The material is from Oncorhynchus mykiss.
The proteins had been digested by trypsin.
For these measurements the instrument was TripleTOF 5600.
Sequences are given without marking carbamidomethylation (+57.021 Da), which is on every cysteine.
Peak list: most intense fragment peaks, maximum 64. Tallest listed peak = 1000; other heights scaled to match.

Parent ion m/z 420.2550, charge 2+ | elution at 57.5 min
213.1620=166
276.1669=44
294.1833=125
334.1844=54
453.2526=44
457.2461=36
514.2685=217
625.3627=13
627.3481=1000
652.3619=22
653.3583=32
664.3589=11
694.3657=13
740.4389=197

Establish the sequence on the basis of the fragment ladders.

The precursor ion (m/z 420.2550, charge 2+) has a neutral mass of 838.495 Da.

We read the y series from the C-terminus, starting from water plus a proton (19.018):
y2 294.1833: +275.1655 = a gap, perhaps F + K
y3 457.2461: +163.0628 = Y
y4 514.2685: +57.0224 = G
y5 627.3481: +113.0796 = L/I
y6 740.4389: +113.0908 = L/I
Step from the last y ion to MH+: 99.06 = V

Together the steps give VLLGY<275.1655>, with each open stretch written as its mass. I and L are not distinguished.

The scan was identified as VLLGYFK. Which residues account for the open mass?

The gap of 275.1655 is FK, calculated 275.163.
The peptide's calculated mass is 838.495 Da.

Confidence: 99%
Peak assignments: 627.35 y(5), 514.27 y(4), 740.44 y(6), 213.16 b(2), 294.18 y(2), 457.25 y(3)